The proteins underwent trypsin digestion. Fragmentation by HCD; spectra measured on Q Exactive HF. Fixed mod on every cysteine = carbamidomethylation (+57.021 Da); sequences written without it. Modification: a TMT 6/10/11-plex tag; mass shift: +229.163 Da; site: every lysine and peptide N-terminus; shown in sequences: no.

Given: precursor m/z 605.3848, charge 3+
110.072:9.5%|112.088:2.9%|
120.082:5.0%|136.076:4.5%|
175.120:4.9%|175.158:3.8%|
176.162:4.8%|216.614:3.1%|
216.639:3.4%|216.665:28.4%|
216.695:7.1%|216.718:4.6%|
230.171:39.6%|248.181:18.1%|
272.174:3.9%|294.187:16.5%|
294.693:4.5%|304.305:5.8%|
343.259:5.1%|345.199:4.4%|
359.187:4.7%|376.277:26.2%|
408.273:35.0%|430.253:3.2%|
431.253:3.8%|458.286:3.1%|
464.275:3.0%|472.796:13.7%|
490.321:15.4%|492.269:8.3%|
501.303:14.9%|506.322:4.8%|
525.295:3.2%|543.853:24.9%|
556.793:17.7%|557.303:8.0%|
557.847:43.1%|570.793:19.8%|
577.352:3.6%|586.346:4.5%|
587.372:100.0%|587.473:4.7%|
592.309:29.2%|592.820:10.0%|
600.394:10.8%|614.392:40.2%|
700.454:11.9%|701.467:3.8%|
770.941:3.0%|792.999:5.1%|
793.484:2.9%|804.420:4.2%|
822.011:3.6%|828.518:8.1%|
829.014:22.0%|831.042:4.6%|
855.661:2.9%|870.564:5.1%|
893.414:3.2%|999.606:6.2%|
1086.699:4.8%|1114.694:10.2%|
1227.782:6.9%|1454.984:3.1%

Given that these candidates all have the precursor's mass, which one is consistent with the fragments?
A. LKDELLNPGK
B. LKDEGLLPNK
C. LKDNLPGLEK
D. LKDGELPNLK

Pick B, LKDEGLLPNK. Matching b and y ions: 6 for A, 15 for B, 4 for C and 8 for D.

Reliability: near certain
Fragment assignments:
m/z 587.372: y3
m/z 557.847: b6^2
m/z 614.392: b7^2
m/z 230.171: whole tag
m/z 408.273: b3^2
m/z 376.277: y1
m/z 294.187: y3^2
m/z 490.321: y2
m/z 501.303: b5^2
m/z 472.796: b4^2
m/z 700.454: y4
m/z 1114.694: b6
m/z 1227.782: b7
m/z 999.606: y7
m/z 870.564: y6
m/z 343.259: b1
m/z 1086.699: a6
m/z 464.275: b4-NH3^2